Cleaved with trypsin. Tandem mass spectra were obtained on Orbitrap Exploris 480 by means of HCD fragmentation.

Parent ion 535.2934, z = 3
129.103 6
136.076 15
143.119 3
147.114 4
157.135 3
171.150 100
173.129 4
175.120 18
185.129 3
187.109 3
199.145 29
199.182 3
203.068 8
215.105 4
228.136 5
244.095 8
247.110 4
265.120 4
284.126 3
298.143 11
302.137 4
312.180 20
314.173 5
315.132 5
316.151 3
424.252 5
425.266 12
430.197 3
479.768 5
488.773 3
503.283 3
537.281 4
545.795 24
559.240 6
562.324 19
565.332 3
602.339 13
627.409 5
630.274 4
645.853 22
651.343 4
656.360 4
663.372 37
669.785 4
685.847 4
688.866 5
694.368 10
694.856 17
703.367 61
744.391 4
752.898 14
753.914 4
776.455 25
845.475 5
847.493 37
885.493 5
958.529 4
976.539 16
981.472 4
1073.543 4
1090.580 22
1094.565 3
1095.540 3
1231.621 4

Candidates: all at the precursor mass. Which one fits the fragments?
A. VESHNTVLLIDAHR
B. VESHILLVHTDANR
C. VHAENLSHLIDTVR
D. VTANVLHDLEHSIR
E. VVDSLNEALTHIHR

E, peptide VVDSLNEALTHIHR. b and y ion matches: 5 for A, 4 for B, 2 for C, 2 for D and 18 for E.

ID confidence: secure, 99%
Peak assignments: internal AL-CO 157.135, a2 171.150, y1 175.120, internal AL 185.129, internal VD-CO 187.109, b2 199.145, internal DS 203.068, internal VD 215.105, internal LN 228.136, internal NE 244.095, internal VDS-H2O 284.126, internal DSL-H2O 298.143, internal VDS 302.137, y2 312.180, b3 314.173, internal NEA 315.132, internal DSL 316.151, y7++ 424.252, y3 425.266, internal DSLN 430.197, y8-H2O++ 479.768, y8++ 488.773, y9-NH3++ 537.281, y9++ 545.795, y4 562.324, y10++ 602.339, y11++ 645.853, y5 663.372, y12-H2O++ 694.368, y12-NH3++ 694.856, y12++ 703.367, y13-NH3++ 744.391, y13++ 752.898, y6 776.455, y7 847.493, y8-H2O 958.529, y8 976.539, y9 1090.580